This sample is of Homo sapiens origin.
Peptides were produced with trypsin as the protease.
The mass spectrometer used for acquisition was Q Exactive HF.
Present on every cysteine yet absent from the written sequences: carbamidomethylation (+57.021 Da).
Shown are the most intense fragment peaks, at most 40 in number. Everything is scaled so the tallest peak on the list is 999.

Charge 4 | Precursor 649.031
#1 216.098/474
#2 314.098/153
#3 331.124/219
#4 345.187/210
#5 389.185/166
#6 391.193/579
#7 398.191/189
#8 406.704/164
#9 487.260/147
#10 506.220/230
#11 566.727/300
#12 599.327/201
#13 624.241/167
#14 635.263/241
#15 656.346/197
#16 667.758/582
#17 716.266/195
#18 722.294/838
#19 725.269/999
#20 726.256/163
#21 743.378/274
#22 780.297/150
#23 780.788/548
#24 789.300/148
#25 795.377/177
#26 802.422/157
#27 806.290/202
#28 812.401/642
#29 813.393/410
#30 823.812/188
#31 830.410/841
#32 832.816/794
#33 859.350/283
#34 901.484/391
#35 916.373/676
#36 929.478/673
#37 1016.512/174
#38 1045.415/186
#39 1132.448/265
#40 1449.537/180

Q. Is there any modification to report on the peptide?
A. Yes, it is modified: citrullination on R5.

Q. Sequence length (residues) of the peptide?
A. It has 24 residues.

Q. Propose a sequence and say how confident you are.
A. TSRPR(+0.98)GSSVSQDSDSEGHSEDSER [90%]

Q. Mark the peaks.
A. SQ internal (216.098), SQD internal (331.124), b_3 (345.187), y_3 (391.193), b_8-H2O(2+) (406.704), y_4 (506.220), y_10(2+) (566.727), b_5 (599.327), y_11(2+) (624.241), y_5 (635.263), b_6 (656.346), y_12(2+) (667.758), y_13-H2O(2+) (716.266), y_6 (722.294), y_13(2+) (725.269), b_7 (743.378), y_14-H2O(2+) (780.297), y_14-NH3(2+) (780.788), y_14(2+) (789.300), b_8-H2O (812.401), y_15-H2O(2+) (823.812), b_8 (830.410), y_15(2+) (832.816), y_7 (859.350), a_9 (901.484), y_8 (916.373), b_9 (929.478), b_10 (1016.512), y_9 (1045.415), y_10 (1132.448), y_13 (1449.537)

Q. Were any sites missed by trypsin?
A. No missed sites.

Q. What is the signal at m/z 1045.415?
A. The peak at m/z 1045.415 comes from y_9, that is, the last 9 residues (EGHSEDSER), charge 1+.